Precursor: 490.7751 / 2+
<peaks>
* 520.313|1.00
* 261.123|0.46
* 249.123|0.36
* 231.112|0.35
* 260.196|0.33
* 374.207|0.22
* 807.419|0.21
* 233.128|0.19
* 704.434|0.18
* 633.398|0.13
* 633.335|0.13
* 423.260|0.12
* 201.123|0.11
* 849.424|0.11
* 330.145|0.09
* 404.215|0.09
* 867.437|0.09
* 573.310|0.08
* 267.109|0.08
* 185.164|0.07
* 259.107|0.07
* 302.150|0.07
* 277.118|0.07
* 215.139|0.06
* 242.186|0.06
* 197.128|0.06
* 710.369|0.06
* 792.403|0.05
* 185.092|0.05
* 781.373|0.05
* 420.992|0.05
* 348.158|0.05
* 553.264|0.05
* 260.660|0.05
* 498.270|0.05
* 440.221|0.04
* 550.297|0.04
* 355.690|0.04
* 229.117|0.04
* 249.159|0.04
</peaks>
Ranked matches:
- EFALPYIK (99%)
Chemical formula: C49H73N9O12 | Share of listed intensity explained: 62% | Bond coverage: 5 of 7 | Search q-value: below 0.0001 | Source protein: Uroporphyrinogen decarboxylase (hemE, Q8KAW2) | Neutral mass: 979.536 Da | Order not fixed by the main ion series: E1-F2, I7-K8
Peak labels: 233.128 int. PY-28; 242.186 y2-18; 249.123 a2; 259.107 b2-18; 260.196 y2; 260.660 y4^2+; 261.123 int. PY; 277.118 b2; 330.145 b3-18; 348.158 b3; 374.207 int. LPY; 423.260 y3; 520.313 y4; 633.398 y5; 704.434 y6

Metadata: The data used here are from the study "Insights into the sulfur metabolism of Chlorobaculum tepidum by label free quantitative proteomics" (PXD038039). Sample: Chlorobaculum tepidum TLS. Recorded for this sample: material: whole cell lysate; time: 20 hours post incubation. Protein cleavage by trypsin. For these spectra the fragmentation method was HCD.